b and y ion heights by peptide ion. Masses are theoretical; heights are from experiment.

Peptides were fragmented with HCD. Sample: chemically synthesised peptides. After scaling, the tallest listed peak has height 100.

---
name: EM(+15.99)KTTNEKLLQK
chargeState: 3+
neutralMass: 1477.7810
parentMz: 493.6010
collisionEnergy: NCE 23
x: [147.113,251.173,275.171,277.085,315.221,379.742,388.255,425.684,436.764,487.287,501.340,537.811,546.274,601.859,629.434,666.845,675.376,758.477,850.361,872.520]
RelativeIntensity: [31,2,7,15,13,6,13,2,5,35,43,50,3,100,13,32,10,5,5,2]
ion: ["y1","y4^2","y2","b2","y5^2","y6^2","y3","b7^2","y7^2","y8^2","y4","y9^2","b9^2","y10^2","y5","b11^2","y11^2","y6","b7","y7"]

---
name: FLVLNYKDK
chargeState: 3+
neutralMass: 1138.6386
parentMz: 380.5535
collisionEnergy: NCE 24
x: [147.113,261.160,262.140,334.174,360.228,390.235,390.716,440.250,496.792,553.298,667.341,780.425,879.493]
RelativeIntensity: [6,24,7,6,4,11,39,100,36,23,98,89,8]
ion: ["y1","b2","y2","y5^2","b3","y3","y6^2","y7^2","y8^2","y4","y5","y6","y7"]

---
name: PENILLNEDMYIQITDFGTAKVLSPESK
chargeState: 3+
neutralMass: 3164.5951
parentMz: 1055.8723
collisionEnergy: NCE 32
x: [147.113,227.103,234.145,341.146,454.230,460.240,547.272,567.314,632.351,660.356,680.398,740.388,759.425,794.441,796.930,860.959,887.520,917.501,923.483,958.557,1038.510,1064.553,1116.626,1122.067,1169.551,1186.588,1243.610,1263.694,1300.152,1356.694,1378.721,1479.769,1592.853,1720.912]
RelativeIntensity: [11,37,25,100,69,52,39,40,14,18,16,7,16,7,5,5,14,5,8,7,16,8,21,7,11,8,10,17,7,8,17,40,14,8]
ion: ["y1","b2","y2","b3","b4","y4","y5","b5","y12^2","y6","b6","y14^2","y7","b7","y15^2","y16^2","y8","y17^2","b8","y9","b9","y19^2","y11","y20^2","b10","y21^2","y22^2","y12","y23^2","y24^2","y13","y14","y15","y16"]

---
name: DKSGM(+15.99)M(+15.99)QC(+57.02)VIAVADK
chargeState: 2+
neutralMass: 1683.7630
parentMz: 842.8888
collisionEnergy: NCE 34
x: [147.113,244.129,262.140,331.161,333.177,388.183,432.245,485.675,503.282,535.209,535.218,616.366,715.435,875.466,1069.411,1150.559]
RelativeIntensity: [40,37,58,8,100,4,42,7,55,8,8,20,5,15,16,7]
ion: ["y1","b2","y2","b3","y3","b4","y4","b8^2","y5","b9^2","b5","y6","y7","y8","b9","y10"]